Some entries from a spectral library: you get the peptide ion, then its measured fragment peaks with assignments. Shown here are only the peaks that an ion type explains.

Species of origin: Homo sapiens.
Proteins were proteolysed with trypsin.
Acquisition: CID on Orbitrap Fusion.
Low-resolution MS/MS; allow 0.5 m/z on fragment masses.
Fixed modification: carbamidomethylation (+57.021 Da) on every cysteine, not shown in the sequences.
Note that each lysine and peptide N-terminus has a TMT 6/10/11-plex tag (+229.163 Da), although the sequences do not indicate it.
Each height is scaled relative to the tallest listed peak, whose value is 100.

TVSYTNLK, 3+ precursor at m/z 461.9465
302.31=14% y3^2+
352.72=8% y4^2+
376.29=80% y1
377.26=15% y1 13C
382.31=12% b5-18^2+
391.29=38% b5^2+
439.32=21% b6-18^2+
448.34=20% b6^2+
455.94=32% precursor-18^3+
489.39=23% y2
490.52=8% y2 13C
504.89=100% b7^2+
517.36=5% b3
586.42=13% y3-17
587.45=4% y3-17 13C
603.47=12% y3
680.40=27% b4
681.37=6% b4 13C
687.43=5% y4-17
781.44=12% b5
895.53=23% b6
896.42=5% b6 13C
Match confidence: confident, 99%